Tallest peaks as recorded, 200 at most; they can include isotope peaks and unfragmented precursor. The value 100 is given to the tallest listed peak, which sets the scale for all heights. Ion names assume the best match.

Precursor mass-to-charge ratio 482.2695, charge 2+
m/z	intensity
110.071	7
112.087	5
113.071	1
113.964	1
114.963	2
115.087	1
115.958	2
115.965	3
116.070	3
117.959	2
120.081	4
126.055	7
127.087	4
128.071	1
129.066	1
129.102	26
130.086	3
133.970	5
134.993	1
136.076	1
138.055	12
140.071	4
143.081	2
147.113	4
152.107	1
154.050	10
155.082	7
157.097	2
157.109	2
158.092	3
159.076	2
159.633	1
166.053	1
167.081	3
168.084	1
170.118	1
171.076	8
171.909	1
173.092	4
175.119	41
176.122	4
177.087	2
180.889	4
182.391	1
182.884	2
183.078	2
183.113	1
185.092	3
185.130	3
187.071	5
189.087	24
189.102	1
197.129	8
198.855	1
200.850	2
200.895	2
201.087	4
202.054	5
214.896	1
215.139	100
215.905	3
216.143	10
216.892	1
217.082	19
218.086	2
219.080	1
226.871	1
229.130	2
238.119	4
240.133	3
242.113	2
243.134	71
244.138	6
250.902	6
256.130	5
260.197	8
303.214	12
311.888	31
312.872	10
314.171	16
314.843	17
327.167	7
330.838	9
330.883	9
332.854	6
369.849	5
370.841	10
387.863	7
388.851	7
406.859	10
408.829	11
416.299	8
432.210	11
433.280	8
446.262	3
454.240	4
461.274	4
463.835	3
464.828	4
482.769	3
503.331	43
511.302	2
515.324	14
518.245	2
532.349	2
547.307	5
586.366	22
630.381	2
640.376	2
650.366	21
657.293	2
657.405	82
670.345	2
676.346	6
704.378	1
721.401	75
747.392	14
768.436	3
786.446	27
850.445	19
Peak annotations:
175.119: y1
303.214: y2
416.299: y3
503.331: y4
650.366: y5
721.401: y6
850.445: y7
243.134: b2
314.171: b3
157.109: y1-H2O
158.092: y1-NH3
586.366: y5-CH4SO
657.405: y6-CH4SO
704.378: y6-NH3
786.446: y7-CH4SO
215.139: a2
112.087: R-NH3 immonium
176.122: y1 isotope
216.143: a2 isotope
244.138: b2 isotope
Leading candidate: LEAM(+15.99)SIKR
Estimated confidence: high, 99%
Modifications: oxidation on M4; Formula: C40H74N12O13S; Calculated monoisotopic mass: 962.5219 Da; Explained intensity: 53%; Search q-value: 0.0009; Stretches of unproven order: none

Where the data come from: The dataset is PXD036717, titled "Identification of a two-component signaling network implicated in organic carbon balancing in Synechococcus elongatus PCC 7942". Organism: Synechococcus elongatus PCC 7942 = FACHB-805. Conditions of this sample: strain: PCC 7942; material: cells; genotype: sucrose export strain (CscB-SPS); extract: streptavidin-enriched biotinylated proteins; comparison: ManS-APEX2 bait versus parent strain without fusion. Digestion was done with trypsin. Source instrument: Q Exactive. The peak lists were processed by MaxQuant, which moves fragments of known charge to their 1+ m/z.